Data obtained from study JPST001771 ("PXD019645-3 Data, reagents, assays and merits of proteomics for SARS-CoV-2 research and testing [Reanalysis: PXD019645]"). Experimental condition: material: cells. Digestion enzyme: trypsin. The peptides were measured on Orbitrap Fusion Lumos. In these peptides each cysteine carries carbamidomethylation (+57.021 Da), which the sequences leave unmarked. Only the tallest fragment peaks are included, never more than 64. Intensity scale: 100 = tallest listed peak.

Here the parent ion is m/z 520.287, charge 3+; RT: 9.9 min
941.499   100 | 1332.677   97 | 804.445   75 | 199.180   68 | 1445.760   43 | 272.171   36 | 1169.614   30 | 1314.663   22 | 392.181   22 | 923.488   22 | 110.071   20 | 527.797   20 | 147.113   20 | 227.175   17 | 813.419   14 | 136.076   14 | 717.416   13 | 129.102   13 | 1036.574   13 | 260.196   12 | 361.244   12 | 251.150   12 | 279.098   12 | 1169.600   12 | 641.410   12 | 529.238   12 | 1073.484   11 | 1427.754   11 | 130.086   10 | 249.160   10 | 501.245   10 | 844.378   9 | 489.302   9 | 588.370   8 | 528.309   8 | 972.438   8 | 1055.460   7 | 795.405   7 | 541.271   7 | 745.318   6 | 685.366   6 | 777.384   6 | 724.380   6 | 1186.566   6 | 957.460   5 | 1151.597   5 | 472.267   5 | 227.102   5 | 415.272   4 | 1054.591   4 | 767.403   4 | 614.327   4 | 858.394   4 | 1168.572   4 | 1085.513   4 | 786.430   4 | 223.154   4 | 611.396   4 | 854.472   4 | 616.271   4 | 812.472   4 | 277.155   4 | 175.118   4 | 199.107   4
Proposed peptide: ILYDLHSEVQTLK, probability 99%
Share of listed intensity explained: 76%
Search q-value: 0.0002
Residues whose order the peaks leave open: none
Peaks accounted for: 110.071 -> imm(H); 129.102 -> y1-H2O; 130.086 -> y1-NH3; 136.076 -> imm(Y); 147.113 -> y1; 199.180 -> a2; 223.154 -> int(LH-CO); 227.175 -> b2; 249.160 -> int(LY-CO); 251.150 -> int(LH); 260.196 -> y2; 277.155 -> int(LY); 279.098 -> int(YD); 361.244 -> y3; 392.181 -> int(LYD); 489.302 -> y4; 527.797 -> y9++; 529.238 -> int(YDLH); 588.370 -> y5; 717.416 -> y6; 786.430 -> y7-H2O; 804.445 -> y7; 923.488 -> y8-H2O; 941.499 -> y8; 1036.574 -> y9-H2O; 1054.591 -> y9; 1151.597 -> y10-H2O; 1169.614 -> y10; 1314.663 -> y11-H2O; 1332.677 -> y11; 1427.754 -> y12-H2O; 1445.760 -> y12